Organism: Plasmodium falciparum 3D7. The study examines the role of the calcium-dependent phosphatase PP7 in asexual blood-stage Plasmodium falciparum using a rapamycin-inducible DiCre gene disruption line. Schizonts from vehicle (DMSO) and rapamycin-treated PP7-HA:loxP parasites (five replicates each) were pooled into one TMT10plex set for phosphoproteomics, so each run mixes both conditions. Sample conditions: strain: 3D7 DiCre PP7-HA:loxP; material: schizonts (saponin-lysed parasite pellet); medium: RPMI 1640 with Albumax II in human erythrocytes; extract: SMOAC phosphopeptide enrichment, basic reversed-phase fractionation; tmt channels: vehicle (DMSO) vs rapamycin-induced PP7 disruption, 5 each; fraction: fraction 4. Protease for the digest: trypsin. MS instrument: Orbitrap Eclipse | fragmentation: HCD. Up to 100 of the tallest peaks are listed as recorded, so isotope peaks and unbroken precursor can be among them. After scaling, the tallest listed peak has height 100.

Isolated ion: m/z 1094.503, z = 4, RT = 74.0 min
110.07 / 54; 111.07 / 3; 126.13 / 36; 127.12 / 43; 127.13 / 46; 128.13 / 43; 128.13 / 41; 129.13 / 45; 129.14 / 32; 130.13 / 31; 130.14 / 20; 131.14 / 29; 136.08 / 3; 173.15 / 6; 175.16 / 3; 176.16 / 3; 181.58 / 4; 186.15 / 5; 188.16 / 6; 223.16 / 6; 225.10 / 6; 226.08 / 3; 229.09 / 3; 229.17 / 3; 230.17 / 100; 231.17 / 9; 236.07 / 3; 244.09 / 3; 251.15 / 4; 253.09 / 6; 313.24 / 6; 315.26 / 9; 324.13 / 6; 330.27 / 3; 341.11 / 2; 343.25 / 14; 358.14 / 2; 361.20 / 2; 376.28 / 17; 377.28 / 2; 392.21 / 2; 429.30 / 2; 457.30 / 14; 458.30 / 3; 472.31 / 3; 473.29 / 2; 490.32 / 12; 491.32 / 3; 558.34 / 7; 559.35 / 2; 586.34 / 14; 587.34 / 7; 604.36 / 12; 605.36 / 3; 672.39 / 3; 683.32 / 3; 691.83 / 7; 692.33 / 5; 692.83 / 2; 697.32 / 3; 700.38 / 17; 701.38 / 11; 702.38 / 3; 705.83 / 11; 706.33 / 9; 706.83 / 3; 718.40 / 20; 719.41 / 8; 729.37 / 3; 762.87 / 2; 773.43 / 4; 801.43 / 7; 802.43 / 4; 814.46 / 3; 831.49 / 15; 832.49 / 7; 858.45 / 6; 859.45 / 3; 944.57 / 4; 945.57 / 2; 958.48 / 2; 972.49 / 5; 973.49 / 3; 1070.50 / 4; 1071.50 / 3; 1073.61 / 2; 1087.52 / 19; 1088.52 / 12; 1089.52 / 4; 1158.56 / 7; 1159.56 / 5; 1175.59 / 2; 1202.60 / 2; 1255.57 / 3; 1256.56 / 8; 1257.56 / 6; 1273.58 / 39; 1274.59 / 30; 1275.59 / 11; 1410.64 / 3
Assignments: 376.28 [y1+]; 490.32 [y2+]; 604.36 [y3+]; 718.40 [y4+]; 831.49 [y5+]; 944.57 [y6+]; 1073.61 [y7+]; 343.25 [b1+]; 457.30 [b2+]; 586.34 [b3+]; 700.38 [b4+]; 801.43 [b5+]; 858.45 [b6+]; 972.49 [b7+]; 1087.52 [b8+]; 1158.56 [b9+]; 1273.58 [b10+]; 1410.64 [b11+]; 705.83 [b11++]; 472.31 [y2-H2O+]; 473.29 [y2-NH3+]; 814.46 [y5-NH3+]; 1070.50 [b8-NH3+]; 1255.57 [b10-H2O+]; 1256.56 [b10-NH3+]; 697.32 [b11-NH3++]; 315.26 [a1+]; 429.30 [a2+]; 558.34 [a3+]; 672.39 [a4+]; 773.43 [a5+]; 223.16 [int(HI-CO)]; 225.10 [int(DH-CO)]; 226.08 [int(NE-H2O)]; 229.09 [int(NN)]; 244.09 [int(NE)]; 251.15 [int(HI)]; 253.09 [int(DH)]; 324.13 [int(ADH)]; 358.14 [int(NEN)]; 110.07 [immonium H]; 230.17 [tag ion]; 126.13 [tag reporter]; 127.12 [tag reporter]; 127.13 [tag reporter]; 128.13 [tag reporter]; 128.13 [tag reporter]; 129.13 [tag reporter]; 129.14 [tag reporter]; 130.13 [tag reporter]; 130.14 [tag reporter]; 131.14 [tag reporter]; 111.07 [immonium H iso1]; 231.17 [tag ion iso1]; 377.28 [y1+ iso1]; 458.30 [b2+ iso1]; 491.32 [y2+ iso1]; 559.35 [a3+ iso1]; 587.34 [b3+ iso1]; 605.36 [y3+ iso1]; 701.38 [b4+ iso1]; 702.38 [b4+ iso2]; 706.33 [b11++ iso1]; 706.83 [b11++ iso2]; 719.41 [y4+ iso1]; 802.43 [b5+ iso1]; 832.49 [y5+ iso1]; 859.45 [b6+ iso1]; 945.57 [y6+ iso1]; 973.49 [b7+ iso1]; 1071.50 [b8-NH3+ iso1]; 1088.52 [b8+ iso1]; 1089.52 [b8+ iso2]; 1159.56 [b9+ iso1]; 1257.56 [b10-NH3+ iso1]; 1274.59 [b10+ iso1]; 1275.59 [b10+ iso2]
Assignment: [TMT6plex]-LNENTGNDADHIQNEDNK[TMT6plex]MS[Phospho]S[Phospho]QNNEIINNNK[TMT6plex]
Estimated confidence: very strong
Molecular formula: C163[13C]12H285N50[15N]3O71P2S; Matched intensity: 93%; Backbone bonds with an ion: 18 of 30; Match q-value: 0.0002; From protein: Ubiquitin-like protein, putative (PF3D7_0922100, Q8I2T2); Residues: 1235-1265; Order not fixed by the main ion series: I12-N24